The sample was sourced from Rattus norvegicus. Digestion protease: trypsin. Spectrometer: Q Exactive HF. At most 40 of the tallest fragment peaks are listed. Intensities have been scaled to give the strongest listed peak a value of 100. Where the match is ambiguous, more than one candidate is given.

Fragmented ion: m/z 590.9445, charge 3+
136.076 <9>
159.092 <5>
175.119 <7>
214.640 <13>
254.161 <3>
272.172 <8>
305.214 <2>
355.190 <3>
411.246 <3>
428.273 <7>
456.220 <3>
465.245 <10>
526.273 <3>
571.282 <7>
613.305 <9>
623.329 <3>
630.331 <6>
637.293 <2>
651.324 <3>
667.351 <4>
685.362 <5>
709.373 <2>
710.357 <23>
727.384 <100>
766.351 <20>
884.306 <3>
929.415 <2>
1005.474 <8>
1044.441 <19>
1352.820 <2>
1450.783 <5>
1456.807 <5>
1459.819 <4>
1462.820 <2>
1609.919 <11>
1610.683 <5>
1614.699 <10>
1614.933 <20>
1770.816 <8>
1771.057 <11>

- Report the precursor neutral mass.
  Applying (m/z − 1.00728) × 3 yields 1769.812 Da.

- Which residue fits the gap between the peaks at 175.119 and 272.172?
  The peaks are 97.053 apart, matching proline (P) with residue mass 97.053.

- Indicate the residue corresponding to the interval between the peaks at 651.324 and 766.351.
  The spacing of 115.027 matches aspartate (D), whose residue mass is 115.027.

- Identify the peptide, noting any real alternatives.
  (+304.21)-C(+57.02)WDYDPSDRPR (confidence 99%)

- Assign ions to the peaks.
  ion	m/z
imm(Y)	136.076
imm(W)	159.092
y1	175.119
y3^2+	214.640
y2-H2O	254.161
y2	272.172
whole tag	305.214
y6-H2O^2+	355.190
y3-NH3	411.246
y3	428.273
internal PSDR	456.220
b1	465.245
y4-NH3	526.273
y5-NH3	613.305
a2	623.329
y5	630.331
b2	651.324
y6-H2O	709.373
y6-NH3	710.357
y6	727.384
b3	766.351
b4	929.415
y8	1005.474
b5	1044.441
precursor	1770.816

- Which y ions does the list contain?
  y1, y2, y3, y5, y6 and y8.